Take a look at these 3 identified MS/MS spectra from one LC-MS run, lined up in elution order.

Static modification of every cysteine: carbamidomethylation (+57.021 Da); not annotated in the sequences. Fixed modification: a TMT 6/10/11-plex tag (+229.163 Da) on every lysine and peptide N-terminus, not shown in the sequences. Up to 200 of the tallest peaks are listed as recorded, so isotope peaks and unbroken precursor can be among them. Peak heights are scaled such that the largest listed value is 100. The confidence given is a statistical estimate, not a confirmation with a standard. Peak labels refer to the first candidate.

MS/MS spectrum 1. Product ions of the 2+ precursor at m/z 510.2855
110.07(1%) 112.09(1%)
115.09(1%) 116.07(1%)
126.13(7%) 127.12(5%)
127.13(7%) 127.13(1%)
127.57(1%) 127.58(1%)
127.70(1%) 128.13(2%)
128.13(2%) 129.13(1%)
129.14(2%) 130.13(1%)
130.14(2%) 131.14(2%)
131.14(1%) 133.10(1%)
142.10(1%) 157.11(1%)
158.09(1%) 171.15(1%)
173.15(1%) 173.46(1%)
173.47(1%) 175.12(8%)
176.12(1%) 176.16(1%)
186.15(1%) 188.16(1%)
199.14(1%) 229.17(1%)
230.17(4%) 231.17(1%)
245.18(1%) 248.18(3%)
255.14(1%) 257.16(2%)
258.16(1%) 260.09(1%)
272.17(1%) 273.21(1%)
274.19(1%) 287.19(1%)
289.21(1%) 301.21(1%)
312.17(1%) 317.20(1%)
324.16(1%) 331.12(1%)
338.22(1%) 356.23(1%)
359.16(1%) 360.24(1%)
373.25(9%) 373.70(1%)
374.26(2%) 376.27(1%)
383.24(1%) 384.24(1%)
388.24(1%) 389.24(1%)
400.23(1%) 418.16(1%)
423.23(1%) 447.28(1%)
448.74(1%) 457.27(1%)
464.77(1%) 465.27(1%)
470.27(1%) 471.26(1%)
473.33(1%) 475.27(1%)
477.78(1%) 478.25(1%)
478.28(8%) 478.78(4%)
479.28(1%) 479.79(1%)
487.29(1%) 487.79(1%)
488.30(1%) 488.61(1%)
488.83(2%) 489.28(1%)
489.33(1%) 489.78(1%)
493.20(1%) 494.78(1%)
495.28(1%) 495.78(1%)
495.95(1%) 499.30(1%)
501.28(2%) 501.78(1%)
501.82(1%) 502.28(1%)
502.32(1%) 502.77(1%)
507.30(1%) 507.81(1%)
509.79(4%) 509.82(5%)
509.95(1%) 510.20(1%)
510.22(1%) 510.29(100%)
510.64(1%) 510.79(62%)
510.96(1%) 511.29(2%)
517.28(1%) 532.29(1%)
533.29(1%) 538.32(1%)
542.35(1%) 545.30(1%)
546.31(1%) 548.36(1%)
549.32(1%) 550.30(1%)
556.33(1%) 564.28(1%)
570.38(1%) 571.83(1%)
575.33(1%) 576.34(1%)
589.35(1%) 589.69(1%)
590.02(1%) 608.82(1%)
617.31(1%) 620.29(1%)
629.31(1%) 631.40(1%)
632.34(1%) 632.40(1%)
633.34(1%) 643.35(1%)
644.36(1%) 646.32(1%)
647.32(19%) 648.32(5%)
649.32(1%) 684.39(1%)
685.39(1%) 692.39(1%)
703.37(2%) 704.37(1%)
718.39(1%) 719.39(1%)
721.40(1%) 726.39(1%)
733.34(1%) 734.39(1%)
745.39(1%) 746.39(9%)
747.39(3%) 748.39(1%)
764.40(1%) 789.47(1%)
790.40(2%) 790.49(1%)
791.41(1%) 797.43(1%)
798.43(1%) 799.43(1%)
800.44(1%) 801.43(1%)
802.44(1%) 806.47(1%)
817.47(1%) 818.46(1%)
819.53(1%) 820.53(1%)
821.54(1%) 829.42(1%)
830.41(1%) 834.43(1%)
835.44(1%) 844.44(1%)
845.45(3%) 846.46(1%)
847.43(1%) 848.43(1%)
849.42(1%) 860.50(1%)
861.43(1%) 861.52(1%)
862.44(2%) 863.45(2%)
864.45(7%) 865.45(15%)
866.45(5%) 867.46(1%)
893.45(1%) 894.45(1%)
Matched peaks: y1 = 175.12 | y2 = 274.19 | y3 = 373.25 | y5 = 545.30 | y6 = 632.34 | y7 = 703.37 | b1 = 317.20 | b2 = 388.24 | b3 = 475.27 | b4 = 532.29 | b5 = 647.32 | b6 = 746.39 | b7 = 845.45 | y1-H2O = 157.11 | y1-NH3 = 158.09 | y2-NH3 = 257.16 | y3-NH3 = 356.23 | y4-H2O = 470.27 | y4-NH3 = 471.26 | b5-H2O = 629.31 | a1 = 289.21 | a2 = 360.24 | a3 = 447.28 | a6 = 718.39 | a7 = 817.47 | prec-H2O++ = 501.28 | prec++ = 510.29 | internal VV-CO = 171.15 | internal VV = 199.14 | internal SGD = 260.09 | internal ASGD = 331.12 | internal SGDV = 359.16 | imm. R-NH3 = 112.09 | intact tag = 230.17 | tag reporter = 126.13 | tag reporter = 127.12 | tag reporter = 127.13 | tag reporter = 127.13 | tag reporter = 128.13 | tag reporter = 128.13 | tag reporter = 129.13 | tag reporter = 129.14 | tag reporter = 130.13 | tag reporter = 130.14 | tag reporter = 131.14 | tag reporter = 131.14 | y1 M+1 = 176.12 | intact tag M+1 = 231.17 | y2-NH3 M+1 = 258.16 | y3 M+1 = 374.26 | b2 M+1 = 389.24 | prec-H2O++ M+1 = 501.78 | prec++ M+1 = 510.79 | prec++ M+2 = 511.29 | b4 M+1 = 533.29 | y5 M+1 = 546.31 | y6 M+1 = 633.34 | b5 M+1 = 648.32 | b5 M+2 = 649.32 | y7 M+1 = 704.37 | a6 M+1 = 719.39 | b6 M+1 = 747.39 | b6 M+2 = 748.39 | a7 M+1 = 818.46 | b7 M+1 = 846.46
Assignment: SASGDVVR
How sure: 0.99
Alternatives: none
PTMs: only the fixed ones
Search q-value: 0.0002
Residues the ladder does not order: none

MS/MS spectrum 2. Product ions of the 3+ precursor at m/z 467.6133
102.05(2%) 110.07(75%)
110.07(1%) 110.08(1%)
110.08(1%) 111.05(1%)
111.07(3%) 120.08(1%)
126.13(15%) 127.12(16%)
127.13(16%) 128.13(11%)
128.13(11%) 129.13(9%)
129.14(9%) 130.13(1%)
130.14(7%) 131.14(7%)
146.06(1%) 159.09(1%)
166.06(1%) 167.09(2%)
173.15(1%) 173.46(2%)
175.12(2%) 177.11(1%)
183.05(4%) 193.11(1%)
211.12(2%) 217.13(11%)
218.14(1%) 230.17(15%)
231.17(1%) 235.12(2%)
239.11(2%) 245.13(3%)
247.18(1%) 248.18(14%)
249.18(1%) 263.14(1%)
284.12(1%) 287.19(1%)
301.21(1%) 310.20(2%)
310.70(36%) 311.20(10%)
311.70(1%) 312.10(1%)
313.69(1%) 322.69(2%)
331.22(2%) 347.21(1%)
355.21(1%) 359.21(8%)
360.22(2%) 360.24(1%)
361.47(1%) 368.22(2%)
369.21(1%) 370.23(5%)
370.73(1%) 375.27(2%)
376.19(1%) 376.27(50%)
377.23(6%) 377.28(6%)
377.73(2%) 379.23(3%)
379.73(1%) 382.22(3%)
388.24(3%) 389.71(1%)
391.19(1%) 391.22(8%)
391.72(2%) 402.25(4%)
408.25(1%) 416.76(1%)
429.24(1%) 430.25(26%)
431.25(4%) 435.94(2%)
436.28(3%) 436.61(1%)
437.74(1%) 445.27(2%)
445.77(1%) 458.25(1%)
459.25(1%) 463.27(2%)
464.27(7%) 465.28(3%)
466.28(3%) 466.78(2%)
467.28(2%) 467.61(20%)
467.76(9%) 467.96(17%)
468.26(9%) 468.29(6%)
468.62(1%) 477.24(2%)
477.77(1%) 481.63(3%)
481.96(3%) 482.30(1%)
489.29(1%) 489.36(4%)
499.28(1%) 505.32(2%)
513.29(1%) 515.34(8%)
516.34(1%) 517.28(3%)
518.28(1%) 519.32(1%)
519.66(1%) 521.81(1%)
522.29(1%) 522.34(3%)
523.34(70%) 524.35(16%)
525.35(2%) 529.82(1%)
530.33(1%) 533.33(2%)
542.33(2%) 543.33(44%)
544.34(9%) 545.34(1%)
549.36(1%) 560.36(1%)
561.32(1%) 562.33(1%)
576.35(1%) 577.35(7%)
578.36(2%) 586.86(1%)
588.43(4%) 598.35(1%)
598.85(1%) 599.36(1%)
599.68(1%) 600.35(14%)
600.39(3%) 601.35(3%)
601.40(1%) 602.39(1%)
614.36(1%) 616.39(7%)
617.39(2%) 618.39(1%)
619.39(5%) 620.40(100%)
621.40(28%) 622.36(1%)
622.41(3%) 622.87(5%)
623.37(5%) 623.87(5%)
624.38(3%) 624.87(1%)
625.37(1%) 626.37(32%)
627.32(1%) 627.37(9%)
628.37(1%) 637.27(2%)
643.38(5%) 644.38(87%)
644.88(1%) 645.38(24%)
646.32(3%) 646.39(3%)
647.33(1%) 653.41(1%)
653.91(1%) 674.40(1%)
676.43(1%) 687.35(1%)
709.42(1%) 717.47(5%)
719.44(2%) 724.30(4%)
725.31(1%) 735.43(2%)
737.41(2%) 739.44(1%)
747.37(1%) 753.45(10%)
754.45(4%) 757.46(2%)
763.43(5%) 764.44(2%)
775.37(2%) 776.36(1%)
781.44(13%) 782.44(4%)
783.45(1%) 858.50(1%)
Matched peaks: y1 = 376.27 | y2 = 523.34 | y3 = 620.40 | y3++ = 310.70 | y4 = 757.46 | y4++ = 379.23 | y5 = 858.50 | y7++ = 521.81 | b1 = 359.21 | b2 = 430.25 | b3 = 543.33 | b4 = 644.38 | b5 = 781.44 | b5++ = 391.22 | b7++ = 513.29 | y4-H2O = 739.44 | b4-H2O = 626.37 | b5-H2O = 763.43 | b5-H2O++ = 382.22 | a1 = 331.22 | a2 = 402.25 | a3 = 515.34 | a4 = 616.39 | a5 = 753.45 | prec+++ = 467.61 | internal TH-CO = 211.12 | internal PF-CO = 217.13 | internal HP = 235.12 | internal TH = 239.11 | internal PF = 245.13 | imm. E = 102.05 | imm. H = 110.07 | imm. F = 120.08 | intact tag = 230.17 | tag reporter = 126.13 | tag reporter = 127.12 | tag reporter = 127.13 | tag reporter = 128.13 | tag reporter = 128.13 | tag reporter = 129.13 | tag reporter = 129.14 | tag reporter = 130.13 | tag reporter = 130.14 | tag reporter = 131.14 | internal PF-CO M+1 = 218.14 | intact tag M+1 = 231.17 | y3++ M+1 = 311.20 | y3++ M+2 = 311.70 | y1 M+1 = 377.28 | y4++ M+1 = 379.73 | b5++ M+1 = 391.72 | b2 M+1 = 431.25 | a3 M+1 = 516.34 | y2 M+1 = 524.35 | y2 M+2 = 525.35 | b3 M+1 = 544.34 | b3 M+2 = 545.34 | a4 M+1 = 617.39 | a4 M+2 = 618.39 | y3 M+1 = 621.40 | y3 M+2 = 622.41 | b4-H2O M+1 = 627.37 | b4-H2O M+2 = 628.37 | b4 M+1 = 645.38 | b4 M+2 = 646.39 | a5 M+1 = 754.45 | b5-H2O M+1 = 764.44 | b5 M+1 = 782.44 | b5 M+2 = 783.45
Assignment: EAITHPFK
How sure: 0.99
Alternatives: none
PTMs: only the fixed ones
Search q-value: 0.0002
Residues the ladder does not order: none

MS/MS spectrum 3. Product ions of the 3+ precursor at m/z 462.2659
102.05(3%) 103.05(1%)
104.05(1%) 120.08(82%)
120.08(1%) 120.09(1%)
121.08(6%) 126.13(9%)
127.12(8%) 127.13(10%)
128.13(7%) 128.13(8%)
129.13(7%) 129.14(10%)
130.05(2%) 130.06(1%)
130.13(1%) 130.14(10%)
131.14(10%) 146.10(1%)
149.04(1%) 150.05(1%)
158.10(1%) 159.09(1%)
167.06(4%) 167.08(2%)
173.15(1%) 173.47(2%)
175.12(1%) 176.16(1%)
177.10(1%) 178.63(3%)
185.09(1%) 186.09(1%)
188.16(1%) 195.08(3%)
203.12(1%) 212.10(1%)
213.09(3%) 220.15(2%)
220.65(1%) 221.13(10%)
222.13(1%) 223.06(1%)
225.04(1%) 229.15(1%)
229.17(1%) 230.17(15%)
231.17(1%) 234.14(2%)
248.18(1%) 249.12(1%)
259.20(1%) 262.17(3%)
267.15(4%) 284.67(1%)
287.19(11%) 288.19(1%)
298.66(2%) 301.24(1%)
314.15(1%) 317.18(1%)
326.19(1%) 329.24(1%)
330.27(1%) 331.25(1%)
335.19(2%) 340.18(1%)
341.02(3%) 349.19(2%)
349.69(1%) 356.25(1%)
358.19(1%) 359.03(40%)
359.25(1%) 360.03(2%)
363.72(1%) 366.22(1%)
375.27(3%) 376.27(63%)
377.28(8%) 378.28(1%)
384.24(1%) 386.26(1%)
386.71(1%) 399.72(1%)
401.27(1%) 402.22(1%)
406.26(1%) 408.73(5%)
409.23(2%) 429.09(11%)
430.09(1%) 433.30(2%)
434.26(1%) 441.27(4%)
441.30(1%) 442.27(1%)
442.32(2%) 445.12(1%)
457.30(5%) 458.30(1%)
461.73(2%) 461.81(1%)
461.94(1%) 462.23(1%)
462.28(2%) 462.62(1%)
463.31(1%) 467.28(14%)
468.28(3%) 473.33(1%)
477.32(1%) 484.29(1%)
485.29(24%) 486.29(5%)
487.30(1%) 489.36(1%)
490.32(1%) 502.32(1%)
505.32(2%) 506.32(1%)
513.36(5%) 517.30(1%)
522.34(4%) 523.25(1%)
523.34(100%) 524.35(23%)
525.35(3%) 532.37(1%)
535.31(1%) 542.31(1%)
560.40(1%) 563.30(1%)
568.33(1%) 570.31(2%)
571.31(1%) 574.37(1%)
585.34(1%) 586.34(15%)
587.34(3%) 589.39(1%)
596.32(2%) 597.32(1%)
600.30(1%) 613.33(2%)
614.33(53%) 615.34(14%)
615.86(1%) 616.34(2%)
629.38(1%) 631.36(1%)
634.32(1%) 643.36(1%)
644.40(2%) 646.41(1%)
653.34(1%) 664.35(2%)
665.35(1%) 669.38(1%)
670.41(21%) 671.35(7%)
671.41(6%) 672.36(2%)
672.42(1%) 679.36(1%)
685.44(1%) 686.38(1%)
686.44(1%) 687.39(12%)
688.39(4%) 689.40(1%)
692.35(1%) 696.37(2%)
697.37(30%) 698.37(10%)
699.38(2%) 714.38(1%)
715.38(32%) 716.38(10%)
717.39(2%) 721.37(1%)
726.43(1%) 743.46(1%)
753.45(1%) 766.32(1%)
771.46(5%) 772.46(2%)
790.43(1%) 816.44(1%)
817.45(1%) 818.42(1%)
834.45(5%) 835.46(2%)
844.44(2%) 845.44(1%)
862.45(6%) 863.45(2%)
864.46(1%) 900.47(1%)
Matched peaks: y1 = 376.27 | y2 = 523.34 | y2++ = 262.17 | y3 = 670.41 | y4 = 771.46 | b1 = 287.19 | b2 = 384.24 | b3 = 485.29 | b4 = 614.33 | b5 = 715.38 | b6 = 862.45 | y1-NH3 = 359.25 | y4-H2O = 753.45 | b3-H2O = 467.28 | b4-H2O = 596.32 | b5-H2O = 697.37 | b6-H2O = 844.44 | a1 = 259.20 | a2 = 356.25 | a3 = 457.30 | a4 = 586.34 | a5 = 687.39 | a6 = 834.45 | internal TF-CO = 221.13 | internal TF = 249.12 | imm. E = 102.05 | imm. F = 120.08 | intact tag = 230.17 | tag reporter = 126.13 | tag reporter = 127.12 | tag reporter = 127.13 | tag reporter = 128.13 | tag reporter = 128.13 | tag reporter = 129.13 | tag reporter = 129.14 | tag reporter = 130.13 | tag reporter = 130.14 | tag reporter = 131.14 | imm. F M+1 = 121.08 | internal TF-CO M+1 = 222.13 | intact tag M+1 = 231.17 | b1 M+1 = 288.19 | y1 M+1 = 377.28 | y1 M+2 = 378.28 | a3 M+1 = 458.30 | b3-H2O M+1 = 468.28 | b3 M+1 = 486.29 | b3 M+2 = 487.30 | y2 M+1 = 524.35 | y2 M+2 = 525.35 | a4 M+1 = 587.34 | b4-H2O M+1 = 597.32 | b4 M+1 = 615.34 | b4 M+2 = 616.34 | y3 M+1 = 671.41 | y3 M+2 = 672.42 | a5 M+1 = 688.39 | a5 M+2 = 689.40 | b5-H2O M+1 = 698.37 | b5-H2O M+2 = 699.38 | b5 M+1 = 716.38 | b5 M+2 = 717.39 | y4 M+1 = 772.46 | a6 M+1 = 835.46 | b6-H2O M+1 = 845.44 | b6 M+1 = 863.45 | b6 M+2 = 864.46
Assignment: GPTETFFK
How sure: 0.99
Alternatives: none
PTMs: only the fixed ones
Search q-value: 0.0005
Residues the ladder does not order: none

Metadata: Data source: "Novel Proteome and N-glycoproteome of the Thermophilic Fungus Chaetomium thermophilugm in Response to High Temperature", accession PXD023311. Sample source (organism): Thermochaetoides thermophila. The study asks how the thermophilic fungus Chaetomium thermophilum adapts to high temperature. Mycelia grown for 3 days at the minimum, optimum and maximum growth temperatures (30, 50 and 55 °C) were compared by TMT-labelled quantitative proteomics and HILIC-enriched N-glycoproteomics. The sample: strain: CGMCC 3.17990; material: mycelium; medium: CCM medium; time: 3 days growth; temperature: 30, 50 and 55 °C mixed in one TMT set; fraction: 9. Peptides were generated by digestion with trypsin. Mass spectrometer Q Exactive Plus, fragmentation HCD.